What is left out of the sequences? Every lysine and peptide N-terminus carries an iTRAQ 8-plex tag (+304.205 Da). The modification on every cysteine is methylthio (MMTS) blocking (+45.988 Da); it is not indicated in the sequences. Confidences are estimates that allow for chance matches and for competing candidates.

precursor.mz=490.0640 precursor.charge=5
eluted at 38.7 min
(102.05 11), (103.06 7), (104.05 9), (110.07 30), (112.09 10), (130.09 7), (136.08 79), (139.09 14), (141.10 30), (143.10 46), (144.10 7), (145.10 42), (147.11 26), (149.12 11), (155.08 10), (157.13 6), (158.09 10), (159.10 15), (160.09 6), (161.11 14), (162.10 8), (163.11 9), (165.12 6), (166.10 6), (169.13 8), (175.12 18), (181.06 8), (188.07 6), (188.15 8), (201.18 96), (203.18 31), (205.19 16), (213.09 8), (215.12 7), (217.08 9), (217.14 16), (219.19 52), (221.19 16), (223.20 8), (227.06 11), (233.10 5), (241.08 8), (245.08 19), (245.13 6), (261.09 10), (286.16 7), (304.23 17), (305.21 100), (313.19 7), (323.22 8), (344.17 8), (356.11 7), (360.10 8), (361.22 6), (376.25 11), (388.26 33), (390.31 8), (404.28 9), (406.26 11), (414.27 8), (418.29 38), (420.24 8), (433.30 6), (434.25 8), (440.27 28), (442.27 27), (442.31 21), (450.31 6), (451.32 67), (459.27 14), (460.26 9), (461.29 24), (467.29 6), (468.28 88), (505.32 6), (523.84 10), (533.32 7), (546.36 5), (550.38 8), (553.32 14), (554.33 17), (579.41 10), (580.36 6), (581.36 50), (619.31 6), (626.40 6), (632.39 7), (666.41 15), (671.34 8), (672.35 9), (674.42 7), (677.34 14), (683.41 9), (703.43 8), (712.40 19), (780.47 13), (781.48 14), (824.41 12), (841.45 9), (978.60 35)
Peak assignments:
- tag ion, 305.21
- b1, 468.28
- imm. Y, 136.08
- y1, 451.32
- b2, 581.36
- a1, 440.27
- y2²⁺, 442.31
- b3, 712.40
- imm. E, 102.05
- y3²⁺, 523.84
- imm. M, 104.05
- b4, 841.45
- DED internal, 360.10
Peptide: YLMEEDEDAYKK
Assignment confidence: firm, 99%
Mods: only the fixed ones
Molecular formula: C88[13C]21H172N23[15N]3O34S
Monoisotopic mass: 2445.2866 Da
Protein match: Large ribosomal subunit protein uL18 (RPL5, P46777)
Protein positions: 210-221
Species: Homo sapiens

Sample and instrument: Sample from Homo sapiens. Proteins were digested with trypsin. MS used: TripleTOF 5600.